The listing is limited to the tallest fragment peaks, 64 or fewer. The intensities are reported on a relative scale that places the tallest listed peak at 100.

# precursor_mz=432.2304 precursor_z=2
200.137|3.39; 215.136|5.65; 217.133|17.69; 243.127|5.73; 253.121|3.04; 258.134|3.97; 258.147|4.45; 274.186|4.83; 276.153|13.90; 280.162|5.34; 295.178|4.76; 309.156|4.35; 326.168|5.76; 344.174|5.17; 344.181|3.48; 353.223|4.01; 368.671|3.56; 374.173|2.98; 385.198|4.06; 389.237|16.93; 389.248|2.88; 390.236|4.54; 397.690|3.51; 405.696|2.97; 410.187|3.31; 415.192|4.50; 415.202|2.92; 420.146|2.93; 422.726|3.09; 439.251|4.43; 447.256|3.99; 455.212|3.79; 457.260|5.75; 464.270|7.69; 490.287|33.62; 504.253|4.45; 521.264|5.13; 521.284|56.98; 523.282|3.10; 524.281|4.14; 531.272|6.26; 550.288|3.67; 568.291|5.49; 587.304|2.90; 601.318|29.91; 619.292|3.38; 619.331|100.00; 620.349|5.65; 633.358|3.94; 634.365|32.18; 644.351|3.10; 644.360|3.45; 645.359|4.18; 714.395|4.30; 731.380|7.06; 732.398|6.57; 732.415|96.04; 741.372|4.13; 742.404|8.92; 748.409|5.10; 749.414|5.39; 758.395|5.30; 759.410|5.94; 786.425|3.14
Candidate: MLETLEK
Confidence: 0.95
Modifications: none
Error: -0.9 ppm
Share of listed intensity explained: 52%
Bonds covered: 5 of 6
Source protein: 4Fe-4S ferredoxin-type domain-containing protein (NEF87_001208, A0ABY6HN34)
Neutral mass: 862.446 Da
Residues the ladder does not order: E6-K7
Interpreted peaks: y2 at 276.153; y3 at 389.237; y4 at 490.287; y5 at 619.331; y6 at 732.415; b3 at 374.173; y2-18 at 258.147; y5-18 at 601.318; y6-18 at 714.395; a2 at 217.133; internal TL at 215.136; internal LET-18 at 326.168; internal LET at 344.181

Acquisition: Species sampled: Candidatus Lokiarchaeum ossiferum. Conditions of this sample: material: formaldehyde-crosslinked cell lysate; treatment: IgG beads (control); extract: immunoprecipitation, on-bead digest. Proteins were cut into peptides with trypsin. The instrument in this experiment was timsTOF HT.